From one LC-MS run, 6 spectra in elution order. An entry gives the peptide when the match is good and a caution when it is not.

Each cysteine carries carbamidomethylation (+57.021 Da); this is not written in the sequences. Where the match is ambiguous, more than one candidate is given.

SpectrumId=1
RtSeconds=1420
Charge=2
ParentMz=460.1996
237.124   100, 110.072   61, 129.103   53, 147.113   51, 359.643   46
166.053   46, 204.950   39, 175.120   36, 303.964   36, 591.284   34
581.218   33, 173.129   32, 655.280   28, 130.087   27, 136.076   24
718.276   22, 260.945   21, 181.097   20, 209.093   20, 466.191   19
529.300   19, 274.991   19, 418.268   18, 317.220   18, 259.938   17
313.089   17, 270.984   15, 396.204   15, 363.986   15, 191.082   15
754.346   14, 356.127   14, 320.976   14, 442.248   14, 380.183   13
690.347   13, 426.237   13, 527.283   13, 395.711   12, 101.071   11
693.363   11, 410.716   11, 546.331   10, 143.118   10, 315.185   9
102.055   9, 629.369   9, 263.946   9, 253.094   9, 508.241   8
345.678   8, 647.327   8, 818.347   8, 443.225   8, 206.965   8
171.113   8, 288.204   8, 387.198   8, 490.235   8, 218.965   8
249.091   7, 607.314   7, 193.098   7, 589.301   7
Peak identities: imm H at 110.072; a2+ at 173.129; y1+ at 175.120; y5++ at 359.643; y3+ at 466.191; y4+ at 581.218; y5+ at 718.276
Match: SLHDMCR picked at isotope +1
Assignment confidence: 95%
Backbone bonds with an ion: 4 of 6
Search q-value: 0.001

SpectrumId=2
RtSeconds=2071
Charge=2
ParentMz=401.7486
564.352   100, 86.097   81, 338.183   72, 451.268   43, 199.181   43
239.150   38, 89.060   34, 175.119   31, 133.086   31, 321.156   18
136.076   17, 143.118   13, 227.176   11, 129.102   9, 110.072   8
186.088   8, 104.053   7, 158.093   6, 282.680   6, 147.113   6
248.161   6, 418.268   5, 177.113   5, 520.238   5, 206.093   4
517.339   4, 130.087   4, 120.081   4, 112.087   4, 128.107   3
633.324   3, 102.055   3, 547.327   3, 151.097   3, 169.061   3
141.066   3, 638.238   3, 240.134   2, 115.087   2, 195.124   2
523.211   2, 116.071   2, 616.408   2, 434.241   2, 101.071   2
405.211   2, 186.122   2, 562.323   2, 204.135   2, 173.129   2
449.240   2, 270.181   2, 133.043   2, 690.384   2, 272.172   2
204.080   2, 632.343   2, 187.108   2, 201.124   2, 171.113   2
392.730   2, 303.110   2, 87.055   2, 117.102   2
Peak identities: imm N at 87.055; y1-H2O+ at 129.102; y1-NH3+ at 130.087; y1+ at 147.113; a2+ at 158.093; b2-NH3+ at 169.061; b2+ at 186.088; y4-NH3++ at 201.124; y2+ at 248.161; precursor-NH3++ at 392.730; y4+ at 418.268; y5+ at 517.339; y6+ at 616.408
Match: ANVVAVTK picked at isotope +1
Assignment confidence: 80%
Other contenders: something unlisted (confidence 20%)

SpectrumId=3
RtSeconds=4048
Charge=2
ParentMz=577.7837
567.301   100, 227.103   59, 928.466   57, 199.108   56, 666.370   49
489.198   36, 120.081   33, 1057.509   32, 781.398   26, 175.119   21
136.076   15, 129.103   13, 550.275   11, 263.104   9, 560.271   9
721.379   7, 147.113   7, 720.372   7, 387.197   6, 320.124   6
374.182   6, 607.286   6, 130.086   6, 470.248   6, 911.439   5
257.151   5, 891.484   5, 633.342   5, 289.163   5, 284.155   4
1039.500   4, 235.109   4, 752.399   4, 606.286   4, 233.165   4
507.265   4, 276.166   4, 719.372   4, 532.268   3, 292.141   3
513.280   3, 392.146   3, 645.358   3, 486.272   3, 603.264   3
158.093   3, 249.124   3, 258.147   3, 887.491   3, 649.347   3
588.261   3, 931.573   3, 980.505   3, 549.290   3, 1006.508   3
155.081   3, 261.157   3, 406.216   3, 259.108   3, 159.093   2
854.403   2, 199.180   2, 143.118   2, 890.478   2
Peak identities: imm F at 120.081; int(PG) at 155.081; y1-NH3+ at 158.093; y1+ at 175.119; a2+ at 199.108; b2+ at 227.103; int(FD-CO) at 235.109; int(FD) at 263.104; y2+ at 276.166; y5++ at 284.155; int(PGH) at 292.141; int(EFD) at 392.146; y4+ at 470.248; b4+ at 489.198; y5-H2O+ at 549.290; y5-NH3+ at 550.275; y5+ at 567.301; y6-NH3+ at 649.347; y6+ at 666.370; y7+ at 781.398; y8-NH3+ at 911.439; y8+ at 928.466; y9-H2O+ at 1039.500; y9+ at 1057.509
Match: PEFDVPGHTR
Assignment confidence: 99%
Backbone bonds with an ion: 8 of 9
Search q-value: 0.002

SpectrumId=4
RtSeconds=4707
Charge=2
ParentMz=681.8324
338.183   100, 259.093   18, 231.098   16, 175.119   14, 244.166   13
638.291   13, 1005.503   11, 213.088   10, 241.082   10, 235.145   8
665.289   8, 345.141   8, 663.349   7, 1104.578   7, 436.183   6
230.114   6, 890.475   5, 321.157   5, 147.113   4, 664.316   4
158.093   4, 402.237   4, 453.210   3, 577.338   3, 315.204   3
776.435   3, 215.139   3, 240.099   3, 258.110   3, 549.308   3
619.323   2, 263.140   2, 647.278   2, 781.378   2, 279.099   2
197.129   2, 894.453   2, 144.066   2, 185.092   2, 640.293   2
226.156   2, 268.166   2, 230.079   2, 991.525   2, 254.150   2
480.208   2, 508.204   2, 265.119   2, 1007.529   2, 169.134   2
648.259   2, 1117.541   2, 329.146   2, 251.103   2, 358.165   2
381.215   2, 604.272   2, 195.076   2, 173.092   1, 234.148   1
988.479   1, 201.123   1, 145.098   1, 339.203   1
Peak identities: y1+ at 147.113; y2-H2O+ at 226.156; a2+ at 231.098; b2-H2O+ at 241.082; y2+ at 244.166; b2+ at 259.093; y3+ at 315.204; int(VDN) at 329.146; b3+ at 358.165; y4+ at 402.237; y5+ at 549.308; y6+ at 663.349; y7+ at 776.435; y8+ at 890.475; y9-NH3+ at 988.479; y9+ at 1005.503; y10+ at 1104.578
Match: (+42.01)-SEVDNINFSAPK
Assignment confidence: 85%
Other contenders: something unlisted (confidence 15%)
Backbone bonds with an ion: 10 of 11
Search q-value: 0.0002

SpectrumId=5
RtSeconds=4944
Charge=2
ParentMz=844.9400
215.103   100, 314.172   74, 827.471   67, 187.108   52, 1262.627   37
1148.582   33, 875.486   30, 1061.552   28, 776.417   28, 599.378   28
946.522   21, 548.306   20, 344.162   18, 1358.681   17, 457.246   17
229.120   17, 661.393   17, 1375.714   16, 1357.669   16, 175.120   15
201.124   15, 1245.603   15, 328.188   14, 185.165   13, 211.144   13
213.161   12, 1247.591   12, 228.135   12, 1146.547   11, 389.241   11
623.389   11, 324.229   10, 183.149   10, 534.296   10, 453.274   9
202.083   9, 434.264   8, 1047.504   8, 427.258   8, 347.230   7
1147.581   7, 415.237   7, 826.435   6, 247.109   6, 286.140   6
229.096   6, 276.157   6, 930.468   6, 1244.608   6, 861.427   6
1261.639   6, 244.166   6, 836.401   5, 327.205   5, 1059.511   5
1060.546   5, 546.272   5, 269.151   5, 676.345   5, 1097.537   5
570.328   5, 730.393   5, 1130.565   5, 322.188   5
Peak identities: int(VL-CO) at 185.165; a2+ at 187.108; int(SI) at 201.124; int(NS) at 202.083; int(VL) at 213.161; b2+ at 215.103; int(LN) at 228.135; int(DI) at 229.120; int(N(+0.98)AV) at 286.140; b3+ at 314.172; int(VLN) at 327.205; int(VDI) at 328.188; y3+ at 347.230; b4+ at 427.258; y4+ at 434.264; y5+ at 548.306; y6+ at 661.393; y7+ at 776.417; y8+ at 875.486; y9+ at 946.522; y10+ at 1061.552; y11-H2O+ at 1130.565; y11+ at 1148.582; y12-H2O+ at 1244.608; y12-NH3+ at 1245.603; y12+ at 1262.627; y13-NH3+ at 1358.681; y13+ at 1375.714
Match: DVVLNSN(+0.98)AVDINSSIK
Assignment confidence: 99%
Backbone bonds with an ion: 12 of 15
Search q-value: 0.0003

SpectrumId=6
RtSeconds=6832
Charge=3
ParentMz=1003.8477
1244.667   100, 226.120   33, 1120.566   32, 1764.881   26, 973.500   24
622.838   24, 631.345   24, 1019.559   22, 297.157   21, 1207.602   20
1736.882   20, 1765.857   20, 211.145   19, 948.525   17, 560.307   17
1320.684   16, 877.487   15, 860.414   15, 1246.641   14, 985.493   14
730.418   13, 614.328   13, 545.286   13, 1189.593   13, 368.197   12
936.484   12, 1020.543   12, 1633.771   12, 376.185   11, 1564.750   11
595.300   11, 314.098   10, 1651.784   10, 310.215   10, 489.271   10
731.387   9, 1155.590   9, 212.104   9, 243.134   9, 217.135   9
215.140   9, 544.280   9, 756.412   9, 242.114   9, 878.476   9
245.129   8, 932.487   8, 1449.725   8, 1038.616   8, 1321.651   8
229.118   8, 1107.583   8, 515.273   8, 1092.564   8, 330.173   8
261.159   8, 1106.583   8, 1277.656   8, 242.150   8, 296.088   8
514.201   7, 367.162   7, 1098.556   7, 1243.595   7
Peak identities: int(LP) at 211.145; int(EL-CO) at 215.140; int(PQ) at 226.120; b3-H2O+ at 242.114; int(VAA) at 242.150; int(EL) at 243.134; int(LF) at 261.159; int(PQA) at 297.157; int(PQAA) at 368.197; y3+ at 376.185; y4+ at 489.271; y5+ at 560.307; b11-H2O++ at 595.300; y12-NH3++ at 614.328; y12++ at 622.838; y6+ at 631.345; y7+ at 730.418; b8+ at 860.414; y8+ at 877.487; y18-NH3++ at 936.484; y9+ at 948.525; b9+ at 973.500; y10+ at 1019.559; b10+ at 1120.566; b22++ at 1189.593; b11+ at 1207.602; y12+ at 1244.667; b12+ at 1320.684; b13+ at 1449.725; b14+ at 1564.750; b15-H2O+ at 1633.771; b15+ at 1651.784; a16+ at 1736.882; b16+ at 1764.881
Match: STAVTRDELFSLEDSLPQAAFVAALNDK picked at isotope +1
Assignment confidence: 99%
Backbone bonds with an ion: 17 of 27
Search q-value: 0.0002

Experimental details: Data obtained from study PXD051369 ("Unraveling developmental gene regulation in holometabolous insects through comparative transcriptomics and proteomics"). Sampled organism(s): Bombyx mori. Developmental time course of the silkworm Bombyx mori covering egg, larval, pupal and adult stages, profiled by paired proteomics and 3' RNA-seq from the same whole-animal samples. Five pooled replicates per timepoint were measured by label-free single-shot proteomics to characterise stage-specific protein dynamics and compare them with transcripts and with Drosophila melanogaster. Cryo-milled whole animals lysed in LDS/DTT, short NuPAGE gel run, in-gel trypsin digestion, C18 StageTips; 50 cm C18 nanoLC, Orbitrap Exploris 480, positive mode, top-20 DDA; MaxQuant LFQ. The sample: material: whole animal; time: pupa, day 3 post-pupation; stage: pupa. The protease here was trypsin. Acquisition: HCD on Orbitrap Exploris 480.